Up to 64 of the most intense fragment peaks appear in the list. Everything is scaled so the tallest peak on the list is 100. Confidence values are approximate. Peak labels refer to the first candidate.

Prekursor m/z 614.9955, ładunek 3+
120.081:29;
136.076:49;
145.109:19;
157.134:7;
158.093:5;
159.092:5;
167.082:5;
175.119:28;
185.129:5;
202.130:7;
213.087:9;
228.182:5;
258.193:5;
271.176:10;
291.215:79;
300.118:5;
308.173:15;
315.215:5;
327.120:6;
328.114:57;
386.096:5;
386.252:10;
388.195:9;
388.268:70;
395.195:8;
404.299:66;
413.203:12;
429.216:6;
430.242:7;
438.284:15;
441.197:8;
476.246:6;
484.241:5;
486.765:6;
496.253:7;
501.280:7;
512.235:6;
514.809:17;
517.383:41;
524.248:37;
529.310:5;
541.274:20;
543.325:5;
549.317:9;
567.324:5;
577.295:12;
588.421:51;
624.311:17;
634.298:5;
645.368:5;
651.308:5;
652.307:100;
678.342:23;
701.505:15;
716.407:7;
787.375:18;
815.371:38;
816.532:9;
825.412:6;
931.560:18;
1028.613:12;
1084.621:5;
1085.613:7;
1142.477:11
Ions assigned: imm(Y) (136.08), whole tag (145.11), internal IA-CO (157.13), internal IA (185.13), internal PN(deam) (213.09), y1 (291.22), b1 (308.17), internal PN(deam)D (328.11), y2 (404.30), internal PN(deam)DI (441.20), a3 (496.25), internal PN(deam)DIA (512.24), y8 2+ (514.81), y3 (517.38), b3 (524.25), y4 (588.42), a4 (624.31), b4-H2O (634.30), b4 (652.31), y5 (701.51), a5 (787.38), b5 (815.37), y6 (816.53), y7 (931.56), y8 (1028.61), b8 (1142.48)
Possible peptides:
1. (itraq4)-YSEQYPN(deam)DIALLK(itraq4)	0.99
Calculated monoisotopic mass: 1841.9655 Da | Mass error: -0.4 ppm | Share of listed intensity explained: 64% | Backbone bonds with an ion: 11 of 12 | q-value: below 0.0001 | Protein match: Testisin (Prss21, Q9JHJ7) | Residues: 140-152 | Stretches of unproven order: S2-E3

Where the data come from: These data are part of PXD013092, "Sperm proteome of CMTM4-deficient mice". The analysed material came from Mus musculus. Experimental condition: material: sperm; itraq mix: Cmtm4 knockout and wild type. Protease: trypsin. What were the spectra measured on? Q Exactive.